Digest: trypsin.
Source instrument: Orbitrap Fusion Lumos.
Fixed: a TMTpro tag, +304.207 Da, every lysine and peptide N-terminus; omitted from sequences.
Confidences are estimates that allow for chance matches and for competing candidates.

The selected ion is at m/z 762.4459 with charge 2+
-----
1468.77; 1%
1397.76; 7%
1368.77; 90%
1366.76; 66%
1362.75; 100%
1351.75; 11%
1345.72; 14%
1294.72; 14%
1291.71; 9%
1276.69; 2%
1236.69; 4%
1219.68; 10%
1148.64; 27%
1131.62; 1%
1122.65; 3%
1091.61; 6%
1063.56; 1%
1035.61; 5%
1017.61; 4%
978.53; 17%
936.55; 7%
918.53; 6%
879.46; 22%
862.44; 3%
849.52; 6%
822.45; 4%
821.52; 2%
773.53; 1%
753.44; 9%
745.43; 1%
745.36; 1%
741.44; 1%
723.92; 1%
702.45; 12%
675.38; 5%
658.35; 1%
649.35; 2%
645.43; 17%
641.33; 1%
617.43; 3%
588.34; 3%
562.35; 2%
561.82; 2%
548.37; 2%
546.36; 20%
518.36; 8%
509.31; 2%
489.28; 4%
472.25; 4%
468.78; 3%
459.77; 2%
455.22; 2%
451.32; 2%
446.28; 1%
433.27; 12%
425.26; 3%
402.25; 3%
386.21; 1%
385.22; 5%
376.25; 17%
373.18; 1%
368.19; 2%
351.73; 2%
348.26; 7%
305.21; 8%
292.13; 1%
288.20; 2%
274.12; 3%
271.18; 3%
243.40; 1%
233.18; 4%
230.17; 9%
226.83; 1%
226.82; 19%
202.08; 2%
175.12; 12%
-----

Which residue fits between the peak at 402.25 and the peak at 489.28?
The observed gap, 87.03, agrees with the residue mass of serine (S), 87.03.

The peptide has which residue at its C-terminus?
Arginine, R.

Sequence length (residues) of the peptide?
Peptide length = 12 residues.

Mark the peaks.
175.12 = y(1)+ +R, 288.20 = y(2)+ +L, 402.25 = y(3)+ +N, 489.28 = y(4)+ +S, 588.34 = y(5)+ +V, 675.38 = y(6)+ +S, 822.45 = y(7)+ +F, 879.46 = y(8)+ +G, 978.53 = y(9)+ +V, 1091.61 = y(10)+ +L, 1148.64 = y(11)+ +G, 376.25 = b(1)+ +A, 433.27 = b(2)+ +G, 546.36 = b(3)+ +L, 645.43 = b(4)+ +V, 702.45 = b(5)+ +G, 849.52 = b(6)+ +F, 936.55 = b(7)+ +S, 1035.61 = b(8)+ +V, 1122.65 = b(9)+ +S, 1236.69 = b(10)+ +N, 271.18 = y(2)-NH3+, 385.22 = y(3)-NH3+, 472.25 = y(4)-NH3+, 658.35 = y(6)-NH3+, 862.44 = y(8)-NH3+, 1131.62 = y(11)-NH3+, 918.53 = b(7)-H2O+, 1017.61 = b(8)-H2O+, 348.26 = a(1)+, 518.36 = a(3)+, 617.43 = a(4)+, 821.52 = a(6)+, 753.44 = prec-H2O++, 274.12 = int(GFS-H2O), 292.13 = int(GFS), 305.21 = intact tag

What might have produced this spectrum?
AGLVGFSVSNLR
Match confidence: very strong